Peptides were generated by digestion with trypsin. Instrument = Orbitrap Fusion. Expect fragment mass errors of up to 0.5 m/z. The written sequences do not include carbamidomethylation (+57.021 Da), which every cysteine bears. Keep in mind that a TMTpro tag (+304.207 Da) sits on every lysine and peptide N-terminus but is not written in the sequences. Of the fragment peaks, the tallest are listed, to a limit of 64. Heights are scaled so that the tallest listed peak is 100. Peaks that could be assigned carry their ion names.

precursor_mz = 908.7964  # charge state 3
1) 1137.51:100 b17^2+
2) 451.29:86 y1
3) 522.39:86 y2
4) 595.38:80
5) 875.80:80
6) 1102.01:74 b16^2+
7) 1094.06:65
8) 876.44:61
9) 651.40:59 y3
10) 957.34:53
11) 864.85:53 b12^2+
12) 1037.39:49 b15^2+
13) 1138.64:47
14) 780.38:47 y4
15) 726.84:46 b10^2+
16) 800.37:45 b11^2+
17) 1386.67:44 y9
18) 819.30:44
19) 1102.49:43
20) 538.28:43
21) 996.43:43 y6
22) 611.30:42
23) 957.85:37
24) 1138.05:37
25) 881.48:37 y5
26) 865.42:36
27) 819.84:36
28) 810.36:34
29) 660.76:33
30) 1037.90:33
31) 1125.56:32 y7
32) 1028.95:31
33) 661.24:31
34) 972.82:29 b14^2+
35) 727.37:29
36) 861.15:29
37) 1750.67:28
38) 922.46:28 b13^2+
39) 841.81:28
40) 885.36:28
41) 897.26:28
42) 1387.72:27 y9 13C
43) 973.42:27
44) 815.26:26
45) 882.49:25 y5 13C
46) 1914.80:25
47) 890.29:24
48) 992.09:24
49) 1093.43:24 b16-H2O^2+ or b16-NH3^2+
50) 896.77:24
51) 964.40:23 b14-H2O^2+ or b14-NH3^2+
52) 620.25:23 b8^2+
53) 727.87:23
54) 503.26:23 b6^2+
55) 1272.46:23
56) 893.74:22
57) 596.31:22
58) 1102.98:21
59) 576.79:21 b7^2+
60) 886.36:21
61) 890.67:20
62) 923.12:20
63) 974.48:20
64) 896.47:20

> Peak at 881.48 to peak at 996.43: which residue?
Gap of 114.95 observed, consistent with residue mass 115.03 for aspartate (D).

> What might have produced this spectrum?
1. LYHSEAFSVNFEDTEEAK [99%]

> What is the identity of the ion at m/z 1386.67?
m/z 1386.67 is identified as y9, representing the last 9 residues (NFEDTEEAK), charge 1+.

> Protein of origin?
Alpha-1-antitrypsin (SERPINA1, F6U0C8), residues 201 to 218; number of other genes with the same peptide: 1.

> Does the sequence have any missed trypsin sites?
No site was missed.